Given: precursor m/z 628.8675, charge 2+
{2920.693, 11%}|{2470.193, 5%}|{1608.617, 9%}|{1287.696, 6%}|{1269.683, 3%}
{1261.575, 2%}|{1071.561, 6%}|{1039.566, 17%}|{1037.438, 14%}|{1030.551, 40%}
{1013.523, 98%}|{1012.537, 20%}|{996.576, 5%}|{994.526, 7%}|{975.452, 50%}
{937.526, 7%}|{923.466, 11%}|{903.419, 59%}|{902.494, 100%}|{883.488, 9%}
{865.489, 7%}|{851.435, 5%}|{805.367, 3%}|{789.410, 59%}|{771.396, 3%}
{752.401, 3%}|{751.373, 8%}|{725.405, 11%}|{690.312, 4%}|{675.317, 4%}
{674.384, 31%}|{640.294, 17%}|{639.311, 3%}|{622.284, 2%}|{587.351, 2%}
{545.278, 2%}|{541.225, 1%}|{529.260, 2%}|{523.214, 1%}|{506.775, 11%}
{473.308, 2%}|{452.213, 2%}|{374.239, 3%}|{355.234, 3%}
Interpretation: IIQLDSNVINK
Confidence in the match: 99%
PTMs: none | Molecular formula: C55H97N15O18 | Precursor error: +5.4 ppm | Intensity explained: 58% | Bond coverage: 8 of 10 | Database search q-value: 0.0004 | From protein: 4Fe-4S ferredoxin, iron-sulfur binding domain protein, delta subunit (CD630_01150, Q18CK1) | Protein's organism: Clostridioides difficile | Measured neutral mass: 1255.720 Da
Peak identities: b3 at 355.234, y3 at 374.239, y4 at 473.308, y9-H2O++ at 506.775, y5 at 587.351, y6 at 674.384, y7-H2O at 771.396, y7 at 789.410, b8 at 883.488, y8 at 902.494, b9 at 996.576, y9-H2O at 1012.537, y9-NH3 at 1013.523, y9 at 1030.551

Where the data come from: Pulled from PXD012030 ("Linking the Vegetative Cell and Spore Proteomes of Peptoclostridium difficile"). Sample organism: Clostridioides difficile 630. The sample: strain: 630; method: 15N metabolic labelling; ZIC-HILIC fractionation; nanoLC FT-ICR MS/MS. Digest: trypsin.